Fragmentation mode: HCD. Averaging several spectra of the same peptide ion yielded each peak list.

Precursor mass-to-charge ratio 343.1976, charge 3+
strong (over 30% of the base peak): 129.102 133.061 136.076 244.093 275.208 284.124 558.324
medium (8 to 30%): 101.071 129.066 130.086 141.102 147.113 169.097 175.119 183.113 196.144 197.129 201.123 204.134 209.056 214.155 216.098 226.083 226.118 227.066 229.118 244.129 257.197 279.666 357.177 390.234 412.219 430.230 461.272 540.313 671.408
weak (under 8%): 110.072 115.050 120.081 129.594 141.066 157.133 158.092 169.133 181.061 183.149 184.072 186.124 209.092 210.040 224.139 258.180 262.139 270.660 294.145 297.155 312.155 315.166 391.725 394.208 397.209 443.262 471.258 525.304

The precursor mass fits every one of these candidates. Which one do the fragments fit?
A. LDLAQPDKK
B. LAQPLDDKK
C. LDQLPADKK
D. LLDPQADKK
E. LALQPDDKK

Answer C: LDQLPADKK. A count of matched b and y ions gives 4 for A, 3 for B, 9 for C, 4 for D and 3 for E.

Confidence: high, 99%
Annotated peaks:
101.071 → Imm-Q
129.102 → y1-H2O
129.594 → y2-NH3^2
130.086 → y1-NH3
147.113 → y1
201.123 → a2
229.118 → b2
257.197 → y2-H2O
258.180 → y2-NH3
270.660 → y5-H2O^2
275.208 → y2
279.666 → y5^2
284.124 → int. PAD
315.166 → int. ADK
357.177 → b3
390.234 → y3
391.725 → y7-NH3^2
397.209 → int. LPAD
412.219 → int. PADK
443.262 → y4-H2O
461.272 → y4
540.313 → y5-H2O
558.324 → y5
671.408 → y6